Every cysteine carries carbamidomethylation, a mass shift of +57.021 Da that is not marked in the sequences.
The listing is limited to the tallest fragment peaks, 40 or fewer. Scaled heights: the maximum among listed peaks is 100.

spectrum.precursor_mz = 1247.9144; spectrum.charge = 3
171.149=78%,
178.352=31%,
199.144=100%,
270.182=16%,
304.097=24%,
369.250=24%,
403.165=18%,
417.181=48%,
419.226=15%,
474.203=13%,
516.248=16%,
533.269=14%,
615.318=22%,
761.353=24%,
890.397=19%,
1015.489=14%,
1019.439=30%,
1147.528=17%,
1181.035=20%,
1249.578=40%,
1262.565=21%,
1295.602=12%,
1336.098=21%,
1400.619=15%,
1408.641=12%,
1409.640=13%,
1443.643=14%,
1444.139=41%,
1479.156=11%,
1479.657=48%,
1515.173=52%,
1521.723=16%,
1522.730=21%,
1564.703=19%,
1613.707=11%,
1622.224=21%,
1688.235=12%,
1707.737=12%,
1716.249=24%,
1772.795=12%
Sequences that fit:
1. VVIGMDVAASEFYSEDKTYDLNFKEENNNGSQK, 90%
Formula: C162H245N41O59S; Calculated mass: 3740.7152 Da; Precursor mass error: +1.6 ppm; Explained intensity: 58%; Backbone bonds with an ion: 13 of 32; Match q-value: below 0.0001; Precursor neutral mass: 3740.721 Da; Stretches of unproven order: I3-G4, M5-D6, V7-A8, S10-D20, N22-F23, G30-K33
Assignments:
a2: 171.15
b2: 199.14
int(VIG): 270.18
int(GMD): 304.10
b4: 369.25
int(GMDV): 403.17
int(IGMD): 417.18
y4: 419.23
y5: 533.27
b6: 615.32
y7: 761.35
y8: 890.40
y9: 1019.44
y10: 1147.53
y12: 1408.64
y12 iso1: 1409.64
y24(2+): 1443.64
y24(2+) iso1: 1444.14
y25(2+): 1479.16
y13: 1521.72
y13 iso1: 1522.73

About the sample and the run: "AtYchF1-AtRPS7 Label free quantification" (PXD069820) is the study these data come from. The origin of the sample is Arabidopsis thaliana. Experimental condition: material: whole seedlings; time: 11 days old. The proteins had been digested by trypsin. Setup: Orbitrap Fusion Lumos, HCD.